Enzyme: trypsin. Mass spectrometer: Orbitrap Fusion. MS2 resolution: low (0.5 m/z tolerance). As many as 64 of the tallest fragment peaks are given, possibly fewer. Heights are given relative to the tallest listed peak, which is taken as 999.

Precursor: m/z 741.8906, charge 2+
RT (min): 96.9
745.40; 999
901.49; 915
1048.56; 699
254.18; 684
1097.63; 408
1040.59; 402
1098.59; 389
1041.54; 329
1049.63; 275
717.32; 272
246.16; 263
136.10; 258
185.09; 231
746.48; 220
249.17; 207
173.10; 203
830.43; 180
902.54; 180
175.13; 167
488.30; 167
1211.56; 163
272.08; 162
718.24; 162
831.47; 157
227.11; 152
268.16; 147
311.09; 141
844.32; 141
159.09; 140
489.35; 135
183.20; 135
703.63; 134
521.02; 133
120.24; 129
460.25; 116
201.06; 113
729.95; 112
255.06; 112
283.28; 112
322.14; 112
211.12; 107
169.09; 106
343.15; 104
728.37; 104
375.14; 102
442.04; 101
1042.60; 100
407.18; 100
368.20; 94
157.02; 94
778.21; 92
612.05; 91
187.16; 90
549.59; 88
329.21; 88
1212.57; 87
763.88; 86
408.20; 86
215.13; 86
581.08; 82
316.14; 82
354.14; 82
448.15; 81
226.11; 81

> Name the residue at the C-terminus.
R (arginine).

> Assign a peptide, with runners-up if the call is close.
GTLYFGVPTVWSR, probability 0.99

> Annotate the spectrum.
imm Y 136.10
y1-H2O 157.02
y1 175.13
b3-H2O 254.18
b3 272.08
a4 407.18
y3 448.15
y6-NH3 728.37
y6 745.40
y6 M+1 746.48
y8 901.49
y8 M+1 902.54
y9 1048.56
y9 M+1 1049.63
y10 1211.56
y10 M+1 1212.57

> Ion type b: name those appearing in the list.
b3.

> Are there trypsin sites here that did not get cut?
No, none.